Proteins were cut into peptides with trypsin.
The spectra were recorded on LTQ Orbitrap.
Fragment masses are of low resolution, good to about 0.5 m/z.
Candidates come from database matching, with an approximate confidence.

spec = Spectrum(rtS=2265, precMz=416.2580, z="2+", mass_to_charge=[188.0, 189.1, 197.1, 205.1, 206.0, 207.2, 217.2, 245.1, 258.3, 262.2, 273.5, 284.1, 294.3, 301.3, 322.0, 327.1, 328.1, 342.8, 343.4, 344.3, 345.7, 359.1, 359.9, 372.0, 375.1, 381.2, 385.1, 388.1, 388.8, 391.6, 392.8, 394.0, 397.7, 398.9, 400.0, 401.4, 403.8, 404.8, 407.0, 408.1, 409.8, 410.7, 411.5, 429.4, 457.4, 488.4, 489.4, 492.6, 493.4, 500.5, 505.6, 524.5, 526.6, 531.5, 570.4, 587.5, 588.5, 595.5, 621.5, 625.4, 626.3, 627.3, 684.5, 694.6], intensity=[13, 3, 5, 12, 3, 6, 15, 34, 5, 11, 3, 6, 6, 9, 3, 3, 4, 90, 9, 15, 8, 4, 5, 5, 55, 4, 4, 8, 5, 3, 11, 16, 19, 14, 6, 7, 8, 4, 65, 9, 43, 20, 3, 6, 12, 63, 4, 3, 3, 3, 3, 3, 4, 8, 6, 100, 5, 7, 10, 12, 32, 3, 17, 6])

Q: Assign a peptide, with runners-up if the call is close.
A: FPVLLSR (0.99)

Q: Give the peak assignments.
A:
m/z 262.2: y2
m/z 375.1: y3
m/z 488.4: y4
m/z 587.5: y5
m/z 684.5: y6
m/z 342.8: y6++
m/z 245.1: b2
m/z 344.3: b3
m/z 457.4: b4
m/z 217.2: a2
m/z 429.4: a4
m/z 407.0: precursor-H2O++
m/z 489.4: y4 M+1
m/z 588.5: y5 M+1

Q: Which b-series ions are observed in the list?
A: b2, b3 and b4.

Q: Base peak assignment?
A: m/z 587.5 is identified as y5, representing the last 5 residues (VLLSR), charge 1+.

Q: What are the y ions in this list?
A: y2, y3, y4, y5 and y6.